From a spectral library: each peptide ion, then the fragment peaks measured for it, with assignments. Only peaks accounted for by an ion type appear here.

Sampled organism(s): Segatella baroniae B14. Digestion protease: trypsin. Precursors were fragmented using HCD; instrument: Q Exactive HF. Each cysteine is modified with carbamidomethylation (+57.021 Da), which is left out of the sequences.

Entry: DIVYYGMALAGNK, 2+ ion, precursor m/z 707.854
129.102 ... 22 "y1-18"
130.086 ... 2 "y1-17"
136.076 ... 35 "immonium Y"
147.113 ... 6 "y1"
185.129 ... 2 "AL internal"
201.123 ... 100 "a2"
229.118 ... 92 "b2"
235.144 ... 23 "VY-28 internal"
242.150 ... 6 "LAG internal"
260.106 ... 5 "GMA internal"
261.156 ... 5 "y2"
263.139 ... 12 "VY internal"
299.139 ... 8 "YY-28 internal"
301.151 ... 2 "y3-17"
313.187 ... 18 "ALAG internal"
318.177 ... 17 "y3"
327.133 ... 2 "YY internal"
328.186 ... 48 "b3"
352.133 ... 3 "YGM internal"
372.187 ... 2 "y4-17"
373.191 ... 4 "GMAL internal"
384.155 ... 4 "YYG internal"
389.214 ... 26 "y4"
423.168 ... 3 "YGMA internal"
463.251 ... 3 "a4"
491.247 ... 7 "b4"
502.298 ... 15 "y5"
573.336 ... 15 "y6"
704.376 ... 8 "y7"
761.398 ... 49 "y8"
907.442 ... 2 "y9-17"
924.460 ... 53 "y9"
1087.523 ... 38 "y10"
1186.590 ... 12 "y11"
Confidence in the match: secure

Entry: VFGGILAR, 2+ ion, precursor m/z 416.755
72.081 ... 77 "immonium V"
86.097 ... 13 "immonium L/I"
120.081 ... 96 "immonium F"
158.092 ... 2 "y1-17"
175.119 ... 14 "y1"
177.102 ... 2 "FG-28 internal"
185.128 ... 1 "LA internal"
205.096 ... 4 "FG internal"
219.149 ... 63 "a2"
228.134 ... 7 "GGI internal"
246.155 ... 3 "y2"
247.143 ... 10 "b2"
262.117 ... 2 "FGG internal"
304.164 ... 1 "b3"
341.218 ... 2 "GGIL internal"
342.213 ... 4 "y3-17"
359.239 ... 9 "y3"
367.224 ... 2 "y7^2+"
375.200 ... 1 "FGGI internal"
472.324 ... 3 "y4"
529.345 ... 12 "y5"
569.344 ... 2 "b6-18"
586.366 ... 100 "y6"
733.434 ... 20 "y7"
Confidence in the match: secure

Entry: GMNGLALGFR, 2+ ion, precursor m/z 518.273
86.097 ... 19 "immonium L/I"
87.056 ... 18 "immonium N"
104.053 ... 8 "immonium M"
120.081 ... 4 "immonium F"
143.118 ... 2 "GL-28 internal"
144.077 ... 4 "NG-28 internal"
157.134 ... 2 "LA-28 internal"
158.092 ... 5 "y1-17"
161.074 ... 48 "a2"
171.112 ... 2 "GL internal"
172.071 ... 17 "NG internal"
175.119 ... 16 "y1"
177.102 ... 2 "GF-28 internal"
185.128 ... 2 "LA internal"
189.069 ... 20 "b2"
205.097 ... 2 "GF internal"
242.150 ... 4 "GLA internal"
246.091 ... 3 "MN internal"
285.104 ... 2 "b3-18"
285.155 ... 13 "NGL internal"
286.085 ... 3 "b3-17"
303.111 ... 5 "b3"
305.160 ... 4 "y2-17"
322.186 ... 5 "y2"
343.106 ... 3 "b4-17"
356.193 ... 4 "NGLA internal"
360.132 ... 6 "b4"
362.181 ... 8 "y3-17"
379.208 ... 41 "y3"
456.188 ... 2 "b5-17"
475.265 ... 4 "y4-17"
492.292 ... 42 "y4"
527.223 ... 1 "b6-17"
546.304 ... 3 "y5-17"
563.329 ... 100 "y5"
676.413 ... 18 "y6"
733.434 ... 42 "y7"
830.452 ... 13 "y8-17"
847.477 ... 43 "y8"
Confidence in the match: secure

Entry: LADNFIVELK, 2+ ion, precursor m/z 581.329
84.045 ... 4 "immonium E-18"
84.081 ... 9 "immonium K-17"
86.097 ... 100 "immonium L/I"
87.056 ... 2 "immonium N"
102.055 ... 1 "immonium E"
120.081 ... 14 "immonium F"
129.102 ... 13 "y1-18"
130.086 ... 9 "y1-17"
147.113 ... 14 "y1"
157.133 ... 40 "a2"
185.128 ... 19 "b2"
185.165 ... 4 "IV-28 internal"
187.071 ... 2 "AD internal"
201.124 ... 2 "VE-28 internal"
202.083 ... 2 "DN-28 internal"
213.159 ... 4 "IV internal"
229.118 ... 3 "VE internal"
230.076 ... 7 "DN internal"
242.185 ... 2 "y2-18"
260.197 ... 17 "y2"
261.159 ... 2 "FI internal"
262.119 ... 3 "NF internal"
300.156 ... 7 "b3"
301.115 ... 3 "ADN internal"
342.203 ... 6 "IVE internal"
371.229 ... 11 "y3-18"
377.145 ... 11 "DNF internal"
389.239 ... 12 "y3"
397.172 ... 3 "b4-17"
414.196 ... 1 "b4"
448.179 ... 4 "ADNF internal"
474.270 ... 2 "NFIV internal"
488.307 ... 23 "y4"
490.228 ... 8 "DNFI internal"
544.239 ... 5 "b5-17"
601.392 ... 18 "y5"
748.461 ... 10 "y6"
845.475 ... 2 "y7-17"
862.504 ... 9 "y7"
960.508 ... 3 "y8-17"
977.529 ... 26 "y8"
1031.550 ... 2 "y9-17"
1048.565 ... 17 "y9"
Confidence in the match: secure

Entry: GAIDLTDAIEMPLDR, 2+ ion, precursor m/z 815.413
129.066 ... 5 "b2"
175.119 ... 29 "y1"
197.128 ... 8 "LT-18 internal"
201.123 ... 10 "ID-28 internal"
215.139 ... 4 "LT internal"
229.118 ... 24 "ID internal"
242.150 ... 16 "b3"
288.119 ... 3 "TDA internal"
300.157 ... 5 "AID internal"
312.154 ... 4 "DLT-18 internal"
329.181 ... 4 "a4"
330.166 ... 6 "DLT internal"
342.201 ... 3 "IDL internal"
357.176 ... 50 "b4"
401.204 ... 5 "LTDA internal"
442.263 ... 8 "a5"
445.191 ... 3 "DLTD internal"
470.256 ... 10 "b5"
483.256 ... 10 "y4-17"
500.282 ... 65 "y4"
553.302 ... 4 "b6-18"
571.307 ... 6 "b6"
631.323 ... 54 "y5"
668.329 ... 5 "b7-18"
686.340 ... 4 "b7"
739.363 ... 7 "b8-18"
742.358 ... 7 "y6-18"
757.373 ... 12 "b8"
760.366 ... 73 "y6"
852.446 ... 3 "b9-18"
873.450 ... 52 "y7"
944.486 ... 56 "y8"
1059.513 ... 73 "y9"
1142.553 ... 4 "y10-18"
1160.561 ... 100 "y10"
1273.645 ... 22 "y11"
1388.671 ... 34 "y12"
Confidence in the match: secure

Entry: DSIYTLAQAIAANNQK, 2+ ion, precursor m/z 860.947
129.103 ... 7 "y1-18"
130.087 ... 5 "y1-17"
136.076 ... 37 "immonium Y"
147.113 ... 7 "y1"
185.128 ... 4 "LA internal"
187.144 ... 7 "TL-28 internal"
200.103 ... 7 "AQ internal"
201.123 ... 5 "SI internal"
203.066 ... 9 "b2"
215.139 ... 6 "TL internal"
237.123 ... 6 "YT-28 internal"
243.108 ... 5 "NQ internal"
247.108 ... 13 "YT-18 internal"
249.160 ... 6 "IY-28 internal"
257.161 ... 6 "y2-18"
258.145 ... 9 "y2-17"
265.118 ... 14 "YT internal"
271.139 ... 7 "AQA internal"
275.171 ... 9 "y2"
277.155 ... 5 "IY internal"
288.155 ... 6 "a3"
298.140 ... 66 "b3-18"
313.187 ... 7 "LAQ internal"
316.150 ... 35 "b3"
360.191 ... 21 "IYT-18 internal"
372.188 ... 11 "y3-17"
378.203 ... 7 "IYT internal"
384.222 ... 9 "LAQA internal"
389.215 ... 26 "y3"
449.240 ... 8 "YTLA internal"
479.213 ... 10 "b4"
486.228 ... 14 "y4-17"
503.258 ... 45 "y4"
552.266 ... 4 "a5"
557.270 ... 10 "y5-17"
562.250 ... 30 "b5-18"
574.295 ... 67 "y5"
580.260 ... 14 "b5"
628.306 ... 16 "y6-17"
645.332 ... 100 "y6"
665.354 ... 4 "a6"
675.336 ... 22 "b6-18"
693.349 ... 9 "b6"
741.392 ... 10 "y7-17"
746.371 ... 11 "b7-18"
758.416 ... 61 "y7"
764.384 ... 10 "b7"
812.427 ... 8 "y8-17"
829.454 ... 68 "y8"
940.488 ... 34 "y9-17"
945.468 ... 7 "b9-18"
957.512 ... 44 "y9"
963.479 ... 16 "b9"
1011.522 ... 14 "y10-17"
1028.549 ... 87 "y10"
1124.608 ... 6 "y11-17"
1141.634 ... 32 "y11"
1225.649 ... 6 "y12-17"
1242.681 ... 32 "y12"
1405.741 ... 11 "y13"
Confidence in the match: secure